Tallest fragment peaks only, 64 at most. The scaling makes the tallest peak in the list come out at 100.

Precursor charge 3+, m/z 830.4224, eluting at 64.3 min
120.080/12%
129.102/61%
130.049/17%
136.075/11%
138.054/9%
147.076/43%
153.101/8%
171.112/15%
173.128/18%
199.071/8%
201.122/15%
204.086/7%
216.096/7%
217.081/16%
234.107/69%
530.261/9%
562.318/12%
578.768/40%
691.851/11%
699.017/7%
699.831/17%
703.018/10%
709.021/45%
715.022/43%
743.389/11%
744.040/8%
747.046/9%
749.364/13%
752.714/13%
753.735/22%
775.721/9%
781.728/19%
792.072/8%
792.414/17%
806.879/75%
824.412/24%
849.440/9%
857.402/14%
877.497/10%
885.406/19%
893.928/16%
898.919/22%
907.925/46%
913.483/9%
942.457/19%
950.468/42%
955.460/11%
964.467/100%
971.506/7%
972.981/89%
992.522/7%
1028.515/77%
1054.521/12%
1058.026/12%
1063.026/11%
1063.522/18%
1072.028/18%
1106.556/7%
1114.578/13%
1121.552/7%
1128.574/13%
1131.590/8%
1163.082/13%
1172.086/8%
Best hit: DDANVVRDRDLEVDTTLKSLSQ 99%
Modifications: none; Chemical formula: C102H173N31O41; Calculated monoisotopic mass: 2488.2405 Da; Matched intensity: 58%; Protein match: Collagen alpha-1(I) chain (COL1A1, P02452); Species: Homo sapiens; Precursor neutral mass: 2488.245 Da; Residues whose order the peaks leave open: A3-D8, R9-D10, L11-E12
Annotation: y1-NH3 (130.049); y1 (147.076); SL-CO internal (173.128); SL internal (201.122); y2-H2O (216.096); y2-NH3 (217.081); y2 (234.107); y5 (562.318); b10++ (578.768); b12++ (699.831); b13++ (749.364); y20+++ (753.735); y21+++ (792.072); y21+++ M+1 (792.414); b14++ (806.879); precursor-H2O+++ (824.412); b15++ (857.402); y8 (877.497); b8 (885.406); b16-H2O++ (898.919); b16++ (907.925); b17-H2O++ (955.460); b17++ (964.467); y9 (992.522); b18++ (1028.515); b19-H2O++ (1063.026); b19-NH3++ (1063.522); b19++ (1072.028); b20++ (1128.574); b21-H2O++ (1163.082); b21++ (1172.086)

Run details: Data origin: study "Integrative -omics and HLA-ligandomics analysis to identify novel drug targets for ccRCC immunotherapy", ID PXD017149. The sample comes from Homo sapiens. Sample details: material: tumor tissue; clinical group: clear cell renal cell carcinoma; extract: HLA class II peptides (Tü39 and L243 immunoprecipitation). Enzyme field: none; sample not digested. How were the spectra acquired? On LTQ Orbitrap, using HCD.